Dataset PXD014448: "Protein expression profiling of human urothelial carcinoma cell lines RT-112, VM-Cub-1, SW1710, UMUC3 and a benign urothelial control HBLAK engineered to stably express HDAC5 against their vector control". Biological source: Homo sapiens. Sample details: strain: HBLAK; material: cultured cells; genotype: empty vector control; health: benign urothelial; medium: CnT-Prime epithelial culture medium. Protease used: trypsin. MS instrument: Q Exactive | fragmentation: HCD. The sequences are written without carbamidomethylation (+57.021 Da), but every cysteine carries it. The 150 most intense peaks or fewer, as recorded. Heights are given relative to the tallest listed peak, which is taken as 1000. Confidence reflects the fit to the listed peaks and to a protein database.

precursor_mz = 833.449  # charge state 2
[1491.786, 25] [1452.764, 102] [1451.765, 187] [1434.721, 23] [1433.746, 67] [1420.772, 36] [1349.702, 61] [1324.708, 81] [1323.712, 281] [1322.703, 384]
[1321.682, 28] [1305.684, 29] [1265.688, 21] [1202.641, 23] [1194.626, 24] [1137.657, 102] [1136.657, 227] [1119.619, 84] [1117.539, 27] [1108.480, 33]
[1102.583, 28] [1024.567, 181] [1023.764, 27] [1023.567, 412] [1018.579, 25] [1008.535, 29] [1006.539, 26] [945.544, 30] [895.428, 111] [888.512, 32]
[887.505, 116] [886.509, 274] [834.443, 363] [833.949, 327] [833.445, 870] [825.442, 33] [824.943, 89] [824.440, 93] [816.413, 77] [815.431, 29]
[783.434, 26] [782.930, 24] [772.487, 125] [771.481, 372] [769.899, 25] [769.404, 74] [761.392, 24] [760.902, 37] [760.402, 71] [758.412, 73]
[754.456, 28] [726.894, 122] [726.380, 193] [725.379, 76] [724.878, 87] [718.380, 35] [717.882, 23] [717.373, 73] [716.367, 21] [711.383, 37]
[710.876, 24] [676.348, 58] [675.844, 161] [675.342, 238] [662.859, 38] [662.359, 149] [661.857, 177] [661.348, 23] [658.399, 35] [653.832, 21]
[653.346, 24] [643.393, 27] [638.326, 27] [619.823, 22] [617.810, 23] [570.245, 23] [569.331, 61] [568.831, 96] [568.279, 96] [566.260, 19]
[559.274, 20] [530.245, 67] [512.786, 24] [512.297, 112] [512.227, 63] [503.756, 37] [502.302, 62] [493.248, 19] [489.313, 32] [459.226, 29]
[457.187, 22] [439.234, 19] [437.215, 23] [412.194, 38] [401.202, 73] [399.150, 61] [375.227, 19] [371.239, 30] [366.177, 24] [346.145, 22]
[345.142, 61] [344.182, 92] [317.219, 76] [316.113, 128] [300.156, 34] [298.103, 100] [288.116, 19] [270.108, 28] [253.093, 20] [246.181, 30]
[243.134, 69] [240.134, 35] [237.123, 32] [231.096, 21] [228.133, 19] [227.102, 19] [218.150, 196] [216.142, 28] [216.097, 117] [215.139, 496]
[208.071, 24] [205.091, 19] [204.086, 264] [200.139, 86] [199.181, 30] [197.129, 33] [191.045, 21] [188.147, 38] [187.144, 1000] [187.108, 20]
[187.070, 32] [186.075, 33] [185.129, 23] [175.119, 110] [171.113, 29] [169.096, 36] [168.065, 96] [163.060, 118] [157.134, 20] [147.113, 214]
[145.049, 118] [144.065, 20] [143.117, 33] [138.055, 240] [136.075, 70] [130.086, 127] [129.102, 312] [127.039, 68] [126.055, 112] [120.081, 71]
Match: TLEGELHDLRGQVAK (confidence 99%)
Calculated monoisotopic mass: 1664.8846 Da; Cleavages seen: 13 of 14; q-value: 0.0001; Source protein: Prelamin-A/C (LMNA, P02545); Position in protein: 157-171; Organism: Homo sapiens; Observed mass: 1664.883 Da; Order not fixed by the main ion series: G11-Q12
Ion assignments:
- y1-H2O, 129.102
- y1-NH3, 130.086
- internal-VA-CO, 143.117
- y1, 147.113
- internal-VA, 171.113
- internal-EG, 187.070
- a2, 187.144
- a2 iso1, 188.147
- b2-H2O, 197.129
- y2-H2O, 200.139
- b2, 215.139
- b2 iso1, 216.142
- y2, 218.150
- internal-QV, 228.133
- internal-LE, 243.134
- internal-HD, 253.093
- internal-EGE-H2O, 298.103
- internal-LEG, 300.156
- internal-EGE, 316.113
- y3, 317.219
- b3, 344.182
- internal-LHD, 366.177
- b4, 401.202
- internal-GELH, 437.215
- y5, 502.302
- b5-H2O, 512.227
- y9²⁺, 512.297
- b5, 530.245
- y10²⁺, 568.831
- y10²⁺ iso1, 569.331
- y12-NH3²⁺, 653.346
- y6, 658.399
- y12²⁺, 661.857
- y12²⁺ iso1, 662.359
- y12²⁺ iso2, 662.859
- b12²⁺, 675.342
- b12²⁺ iso1, 675.844
- b12²⁺ iso2, 676.348
- b13-NH3²⁺, 716.367
- y13-H2O²⁺, 717.373
- b13²⁺, 724.878
- b13²⁺ iso1, 725.379
- y13²⁺, 726.380
- y7-NH3, 754.456
- b14²⁺, 760.402
- b14²⁺ iso1, 760.902
- y7, 771.481
- y7 iso1, 772.487
- y14²⁺, 782.930
- y14²⁺ iso1, 783.434
- precursor-H2O²⁺, 824.440
- precursor-H2O²⁺ iso1, 824.943
- precursor-H2O²⁺ iso2, 825.442
- precursor²⁺, 833.445
- precursor²⁺ iso1, 833.949
- precursor²⁺ iso2, 834.443
- y8, 886.509
- y8 iso1, 887.505
- y8 iso2, 888.512
- b8, 895.428
- y9-NH3, 1006.539
- y9, 1023.567
- y9 iso1, 1024.567
- y10-NH3, 1119.619
- y10, 1136.657
- y10 iso1, 1137.657
- y11, 1265.688
- y12-NH3, 1305.684
- a12, 1321.682
- y12, 1322.703
- y12 iso1, 1323.712
- y12 iso2, 1324.708
- b12, 1349.702
- y13-H2O, 1433.746
- y13-NH3, 1434.721
- y13, 1451.765
- y13 iso1, 1452.764